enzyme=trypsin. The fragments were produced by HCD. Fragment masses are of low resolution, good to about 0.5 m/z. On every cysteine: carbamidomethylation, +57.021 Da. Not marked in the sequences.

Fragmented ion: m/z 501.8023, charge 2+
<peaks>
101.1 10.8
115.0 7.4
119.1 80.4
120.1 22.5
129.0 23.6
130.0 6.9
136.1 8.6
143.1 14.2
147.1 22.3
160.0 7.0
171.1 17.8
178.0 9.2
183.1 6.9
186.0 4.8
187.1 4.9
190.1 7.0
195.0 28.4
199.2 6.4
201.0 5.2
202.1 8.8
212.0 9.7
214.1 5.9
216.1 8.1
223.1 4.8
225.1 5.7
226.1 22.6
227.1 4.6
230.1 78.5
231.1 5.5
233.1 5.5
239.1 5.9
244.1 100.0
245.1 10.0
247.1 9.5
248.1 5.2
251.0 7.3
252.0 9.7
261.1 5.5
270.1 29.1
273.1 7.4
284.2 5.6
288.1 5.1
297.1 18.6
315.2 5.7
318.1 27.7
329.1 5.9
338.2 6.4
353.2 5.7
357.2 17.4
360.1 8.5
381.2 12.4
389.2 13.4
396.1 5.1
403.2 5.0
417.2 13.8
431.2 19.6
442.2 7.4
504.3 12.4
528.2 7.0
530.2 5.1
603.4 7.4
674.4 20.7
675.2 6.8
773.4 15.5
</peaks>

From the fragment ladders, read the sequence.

The neutral mass of the precursor (m/z 501.8023, 2+) is 1001.590 Da.

y series, read from the C-terminus, beginning at water plus a proton (19.018):
y1 147.1: +128.1 = K/Q
y2 244.1: +97.0 = P
y3 357.2: +113.1 = L/I
y4 504.3: +147.1 = F
y5 603.4: +99.1 = V
y6 674.4: +71.0 = A
y7 773.4: +99.0 = V
Subtracting the last y ion from MH+: 229.2 = a gap, perhaps D + N, or K/Q + T

b series from the N-terminal end, starting value H+ (1.007):
b2 230.1: +229.1 = a gap, perhaps D + N, or K/Q + T
b3 329.1: +99.0 = V

Partial sequence: (229.1 Da)VAVFLP(K/Q). L = Leu or Ile.

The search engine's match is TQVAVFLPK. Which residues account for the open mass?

- TQ: calculated 229.106, observed 229.1
Calculated mass 1001.591 Da; observed 1001.590 Da.

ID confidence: high, 99%
Marked peaks: immonium F = 120.1, y1-18 = 129.0, y1 = 147.1, a2 = 202.1, b2-18 = 212.0, y2-18 = 226.1, b2 = 230.1, y2 = 244.1, b3 = 329.1, y3 = 357.2, y4 = 504.3, y5 = 603.4, y6 = 674.4, y7 = 773.4